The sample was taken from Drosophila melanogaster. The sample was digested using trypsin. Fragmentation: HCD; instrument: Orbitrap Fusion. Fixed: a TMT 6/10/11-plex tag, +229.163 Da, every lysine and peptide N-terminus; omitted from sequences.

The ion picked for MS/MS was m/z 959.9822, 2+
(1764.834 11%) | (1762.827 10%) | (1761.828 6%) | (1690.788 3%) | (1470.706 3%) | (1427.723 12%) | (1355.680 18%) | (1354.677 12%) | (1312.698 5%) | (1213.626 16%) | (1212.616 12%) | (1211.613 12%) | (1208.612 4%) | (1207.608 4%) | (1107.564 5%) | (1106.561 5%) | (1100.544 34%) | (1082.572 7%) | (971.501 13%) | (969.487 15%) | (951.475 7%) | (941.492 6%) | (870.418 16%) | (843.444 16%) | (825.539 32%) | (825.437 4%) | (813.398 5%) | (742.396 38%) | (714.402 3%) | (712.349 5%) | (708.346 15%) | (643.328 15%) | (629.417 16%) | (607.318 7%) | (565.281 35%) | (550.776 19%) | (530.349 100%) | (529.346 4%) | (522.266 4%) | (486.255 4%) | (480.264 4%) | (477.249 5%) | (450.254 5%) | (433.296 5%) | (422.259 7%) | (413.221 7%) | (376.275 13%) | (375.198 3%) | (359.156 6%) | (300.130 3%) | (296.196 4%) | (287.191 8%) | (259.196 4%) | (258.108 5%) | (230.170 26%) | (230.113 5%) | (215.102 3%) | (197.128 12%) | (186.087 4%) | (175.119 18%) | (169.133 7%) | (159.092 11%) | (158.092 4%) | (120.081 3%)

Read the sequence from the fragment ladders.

At charge 2+, a precursor m/z of 959.9822 gives a neutral mass of 1917.950 Da.

The y-ion series, read from the C-terminus, with a start of 19.018 (water plus a proton):
y1 175.119: +156.101 = R
y3 375.198: +200.079 = maybe A + E, or C + P; order not shown
y4 522.266: +147.068 = F
y5 708.346: +186.080 = W
y? 1106.561: +398.215 = a stretch of undetermined residues
y? 1207.608: +101.047 = T
y? 1354.677: +147.069 = F
Gap between the last y ion and the whole peptide (MH+): 564.28 = a stretch of undetermined residues

From the N-terminus, the b series, with one proton (1.007) as its origin:
b1 287.191: +286.184 = G with the terminal +229.16
b2 450.254: +163.063 = Y
b3 565.281: +115.027 = D
b4 712.349: +147.068 = F
b5 813.398: +101.049 = T
b6 870.418: +57.020 = G
b7 969.487: +99.069 = V
b8 1082.572: +113.085 = L/I
b9 1211.613: +129.041 = E

What the steps support is GYDFTGVLEWF[200.079]R; they leave the rest open. Any L could be I.

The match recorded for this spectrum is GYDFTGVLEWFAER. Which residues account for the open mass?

The gap of 200.079 is AE, calculated 200.080.
Its calculated mass is 1917.946 Da, and the precursor gives 1917.950.

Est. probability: 99%
Peak labels:
m/z 120.08: imm(F)
m/z 158.09: y1-NH3
m/z 159.09: imm(W)
m/z 175.12: y1
m/z 230.17: whole tag
m/z 259.20: a1
m/z 287.19: b1
m/z 375.20: y3
m/z 422.26: a2
m/z 450.25: b2
m/z 522.27: y4
m/z 565.28: b3
m/z 708.35: y5
m/z 712.35: b4
m/z 813.40: b5
m/z 870.42: b6
m/z 941.49: a7
m/z 969.49: b7
m/z 1082.57: b8
m/z 1106.56: y9
m/z 1107.56: y9 iso1
m/z 1207.61: y10
m/z 1208.61: y10 iso1
m/z 1211.61: b9
m/z 1212.62: b9 iso1
m/z 1213.63: b9 iso2
m/z 1354.68: y11
m/z 1355.68: y11 iso1